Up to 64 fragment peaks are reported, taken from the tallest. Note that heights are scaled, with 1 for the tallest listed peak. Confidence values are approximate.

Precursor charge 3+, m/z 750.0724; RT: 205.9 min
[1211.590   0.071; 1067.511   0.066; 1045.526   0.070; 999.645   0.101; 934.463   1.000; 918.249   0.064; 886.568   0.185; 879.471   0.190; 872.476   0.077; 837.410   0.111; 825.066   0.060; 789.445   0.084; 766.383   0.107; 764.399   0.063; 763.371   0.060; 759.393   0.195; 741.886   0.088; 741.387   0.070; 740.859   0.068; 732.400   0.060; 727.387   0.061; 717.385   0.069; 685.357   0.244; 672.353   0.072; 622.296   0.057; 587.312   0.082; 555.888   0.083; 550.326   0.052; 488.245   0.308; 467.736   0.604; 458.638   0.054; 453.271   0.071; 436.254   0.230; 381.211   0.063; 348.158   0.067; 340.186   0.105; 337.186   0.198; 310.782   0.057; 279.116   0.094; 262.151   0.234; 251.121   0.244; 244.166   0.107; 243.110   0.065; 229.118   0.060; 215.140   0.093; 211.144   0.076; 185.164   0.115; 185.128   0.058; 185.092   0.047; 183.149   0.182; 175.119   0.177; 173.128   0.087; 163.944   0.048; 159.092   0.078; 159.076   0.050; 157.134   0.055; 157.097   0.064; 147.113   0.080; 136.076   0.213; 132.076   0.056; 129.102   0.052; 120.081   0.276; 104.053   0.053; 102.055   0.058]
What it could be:
- ESPIPIEIPPAAVPSYVPESR (0.90)
Chemical formula: C103H162N24O32
From protein: Roquin-1 (RC3H1, Q5TC82)
Protein positions: 689-709
Precursor neutral mass: 2247.195 Da
Order not fixed by the main ion series: E1-I8, P9-V13, S15-Y16, P18-E19
Fragment ions:
y1 175.119
y2 262.151
y4 488.245
y5 587.312
y7 837.410
y8 934.463
y8++ 467.736
y13++ 685.357
b8 879.471
a1 102.055
SP-CO internal 157.097
PI-CO internal 183.149
SP internal 185.092
PI internal 211.144
PPAA internal 337.186
PIE internal 340.186
PSY internal 348.158
PPAAV internal 436.254
IPIE internal 453.271
PIPIE internal 550.326
imm Y 136.076

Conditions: The sample was taken from Homo sapiens. Proteins were digested with trypsin. The technique used to fragment the peptides was HCD.